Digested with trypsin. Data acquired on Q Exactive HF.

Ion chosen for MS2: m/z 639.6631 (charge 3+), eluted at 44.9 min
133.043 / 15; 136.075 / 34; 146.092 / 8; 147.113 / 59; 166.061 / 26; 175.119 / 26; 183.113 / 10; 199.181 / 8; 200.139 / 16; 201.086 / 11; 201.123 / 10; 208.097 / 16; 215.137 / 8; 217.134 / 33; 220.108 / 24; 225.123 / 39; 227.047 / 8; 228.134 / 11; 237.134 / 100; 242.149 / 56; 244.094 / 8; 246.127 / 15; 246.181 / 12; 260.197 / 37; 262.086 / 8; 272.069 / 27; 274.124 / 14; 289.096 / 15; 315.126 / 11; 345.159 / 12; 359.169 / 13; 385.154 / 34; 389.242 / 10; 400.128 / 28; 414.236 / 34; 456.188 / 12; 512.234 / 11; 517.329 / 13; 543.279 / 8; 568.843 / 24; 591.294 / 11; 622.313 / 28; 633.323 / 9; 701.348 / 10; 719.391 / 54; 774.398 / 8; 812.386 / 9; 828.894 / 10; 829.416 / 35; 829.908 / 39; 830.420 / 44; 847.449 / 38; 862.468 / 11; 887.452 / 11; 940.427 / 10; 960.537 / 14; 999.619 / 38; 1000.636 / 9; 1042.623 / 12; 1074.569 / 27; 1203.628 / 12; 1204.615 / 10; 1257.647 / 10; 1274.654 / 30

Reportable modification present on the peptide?
The answer is yes: carbamidomethylation on C4.

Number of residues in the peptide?
The peptide is 16 residues long.

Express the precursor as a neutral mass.
1915.967 Da; that is (m/z − 1.00728) times 3.

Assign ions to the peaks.
133.043  imm C(cam)
147.113  y1
200.139  internal NL-CO
201.086  internal AE
225.123  b2-NH3
228.134  internal NL
242.149  b2
244.094  internal EN
246.127  internal C[+57.0215]L-CO
260.197  y2
274.124  internal C[+57.0215]L
289.096  internal QC[+57.0215]
345.159  internal C[+57.0215]LA
389.242  y3
512.234  b4-H2O
517.329  y4
719.391  y6
774.398  y13²⁺
829.416  y14-H2O²⁺
829.908  y14-NH3²⁺
830.420  y7-NH3
847.449  y7
940.427  b8-NH3
960.537  y8
1074.569  y9
1203.628  y10
1257.647  y11-NH3
1274.654  y11

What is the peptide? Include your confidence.
LQQC[+57.0215]LAENLQSDKELK (0.99)

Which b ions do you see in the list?
b2.

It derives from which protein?
Uncharacterized protein (DPMN_161497, A0A9D4ET55), residues 56 to 71.

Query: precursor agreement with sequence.
The calculated m/z comes out at 639.6631, for an error of +0.1 ppm.